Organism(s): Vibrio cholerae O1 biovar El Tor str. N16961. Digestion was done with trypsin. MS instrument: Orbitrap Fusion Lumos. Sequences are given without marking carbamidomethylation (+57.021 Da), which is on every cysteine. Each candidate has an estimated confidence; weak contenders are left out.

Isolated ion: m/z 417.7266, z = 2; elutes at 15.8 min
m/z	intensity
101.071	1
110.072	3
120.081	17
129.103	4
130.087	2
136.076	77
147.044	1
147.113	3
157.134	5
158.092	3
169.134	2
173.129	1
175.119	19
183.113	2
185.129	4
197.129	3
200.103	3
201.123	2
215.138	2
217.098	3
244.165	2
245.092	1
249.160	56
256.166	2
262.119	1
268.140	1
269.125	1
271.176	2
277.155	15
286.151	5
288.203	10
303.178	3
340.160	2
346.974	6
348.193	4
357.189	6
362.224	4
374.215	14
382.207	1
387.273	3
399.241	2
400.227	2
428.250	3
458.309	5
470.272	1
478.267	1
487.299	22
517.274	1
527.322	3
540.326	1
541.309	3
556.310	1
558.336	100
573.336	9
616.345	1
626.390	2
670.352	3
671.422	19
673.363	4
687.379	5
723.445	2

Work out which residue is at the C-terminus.
R = arginine.

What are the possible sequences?
FNDAVLR
Conf.: 99%

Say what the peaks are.
175.119 = y1, 288.203 = y2, 387.273 = y3, 458.309 = y4, 573.336 = y5, 687.379 = y6, 262.119 = b2, 158.092 = y1-17, 271.176 = y2-17, 556.310 = y5-17, 670.352 = y6-17, 245.092 = b2-17, 120.081 = imm(F)
Further peaks fit a co-eluting peptide: YLALAQR (2+), giving 277.155 = b2, 303.178 = y2, 348.193 = b3, 374.215 = y3, 487.299 = y4, 558.336 = y5, 671.422 = y6